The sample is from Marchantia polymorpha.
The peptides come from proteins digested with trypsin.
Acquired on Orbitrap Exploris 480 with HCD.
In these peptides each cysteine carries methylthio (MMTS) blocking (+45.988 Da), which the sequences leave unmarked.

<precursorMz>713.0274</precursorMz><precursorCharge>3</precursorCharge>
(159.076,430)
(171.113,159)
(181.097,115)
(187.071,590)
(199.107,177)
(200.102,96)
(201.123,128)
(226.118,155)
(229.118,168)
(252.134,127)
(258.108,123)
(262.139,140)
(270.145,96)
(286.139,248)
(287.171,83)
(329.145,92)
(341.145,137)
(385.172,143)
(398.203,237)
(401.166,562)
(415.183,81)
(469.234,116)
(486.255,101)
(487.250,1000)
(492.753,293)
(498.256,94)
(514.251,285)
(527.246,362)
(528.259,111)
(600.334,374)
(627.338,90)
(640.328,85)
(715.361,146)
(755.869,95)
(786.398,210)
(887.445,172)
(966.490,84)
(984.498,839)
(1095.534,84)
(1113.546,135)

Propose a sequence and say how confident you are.
DAVDILPTAQEPTADLPQDK
Confidence: 99%

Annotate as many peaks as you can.
| m/z | ion |
|---|---|
| 159.08 | a2 |
| 171.11 | internal AV |
| 181.10 | internal PT-18 |
| 187.07 | b2 |
| 199.11 | internal PT |
| 200.10 | internal AQ |
| 201.12 | internal DI-28 |
| 226.12 | internal PQ |
| 229.12 | internal DI |
| 252.13 | internal PTA-18 |
| 258.11 | internal QE |
| 262.14 | y2 |
| 270.15 | internal PTA |
| 286.14 | b3 |
| 329.15 | internal AQE |
| 341.15 | internal PQD |
| 385.17 | internal PTAD |
| 398.20 | internal PTAQ |
| 401.17 | b4 |
| 486.26 | a5 |
| 487.25 | y4 |
| 492.75 | y9(2+) |
| 498.26 | internal PTADL |
| 514.25 | b5 |
| 527.25 | internal PTAQE |
| 600.33 | y5 |
| 627.34 | b6 |
| 715.36 | y6 |
| 755.87 | y14(2+) |
| 786.40 | y7 |
| 887.45 | y8 |
| 966.49 | y9-18 |
| 984.50 | y9 |
| 1095.53 | y10-18 |
| 1113.55 | y10 |